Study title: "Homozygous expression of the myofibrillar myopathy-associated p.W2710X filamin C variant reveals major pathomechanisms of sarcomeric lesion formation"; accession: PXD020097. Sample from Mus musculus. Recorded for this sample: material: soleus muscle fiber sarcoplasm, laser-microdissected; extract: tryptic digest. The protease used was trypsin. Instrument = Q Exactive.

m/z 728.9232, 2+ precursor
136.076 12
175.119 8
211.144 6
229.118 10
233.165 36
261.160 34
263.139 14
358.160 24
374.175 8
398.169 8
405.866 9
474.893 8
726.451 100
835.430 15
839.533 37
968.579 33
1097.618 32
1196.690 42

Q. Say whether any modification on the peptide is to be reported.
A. No reportable modification.

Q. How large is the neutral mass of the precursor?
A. 1455.832 Da, obtained as 2 × (m/z − 1.00728).

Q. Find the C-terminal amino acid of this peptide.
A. Arginine (R)

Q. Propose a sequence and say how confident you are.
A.
  LFVEEIPVEIIR 99%

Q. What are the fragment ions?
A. {"y6": 726.451, "y10": 1196.690, "y7": 839.533, "a2": 233.165, "b2": 261.160, "y8": 968.579, "y9": 1097.618, "int. VEE": 358.160, "int. VE": 229.118, "y1": 175.119, "int. IP": 211.144}

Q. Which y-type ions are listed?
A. y1, y6, y7, y8, y9 and y10.

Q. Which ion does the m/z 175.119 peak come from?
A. At m/z 175.119: y1, corresponding to the last residue (R), charge 1+.

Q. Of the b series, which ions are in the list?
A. b2.

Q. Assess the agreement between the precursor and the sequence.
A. Against the calculated m/z of 728.9241, the error is -1.3 ppm.